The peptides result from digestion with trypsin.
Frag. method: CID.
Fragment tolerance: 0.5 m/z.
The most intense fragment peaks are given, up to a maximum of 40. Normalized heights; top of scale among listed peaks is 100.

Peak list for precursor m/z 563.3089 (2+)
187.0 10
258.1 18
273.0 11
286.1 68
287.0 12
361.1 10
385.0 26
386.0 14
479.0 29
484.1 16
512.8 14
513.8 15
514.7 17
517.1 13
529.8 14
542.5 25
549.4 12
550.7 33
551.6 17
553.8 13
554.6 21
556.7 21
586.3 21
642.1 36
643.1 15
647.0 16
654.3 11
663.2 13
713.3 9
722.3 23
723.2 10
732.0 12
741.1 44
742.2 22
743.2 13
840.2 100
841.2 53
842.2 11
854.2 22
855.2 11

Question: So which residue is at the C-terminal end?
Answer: Lysine, K.

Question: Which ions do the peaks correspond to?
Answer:
479.0: y5
642.1: y6 +Y
741.1: y7 +V
840.2: y8 +V
513.8: y9^2 +W
286.1: b2 +VW
385.0: b3 +V
484.1: b4 +V
647.0: b5 +Y
643.1: y6 13C
742.2: y7 13C
841.2: y8 13C

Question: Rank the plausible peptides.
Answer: VWVVYGFAGK - near certain, 99%

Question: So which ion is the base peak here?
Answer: Peak at m/z 840.2, assigned y8: the last 8 residues (VVYGFAGK), charge 1+.

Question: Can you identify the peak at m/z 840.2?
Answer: m/z 840.2 corresponds to y8, i.e. the last 8 residues (VVYGFAGK), charge 1+.

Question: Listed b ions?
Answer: b2, b3, b4 and b5.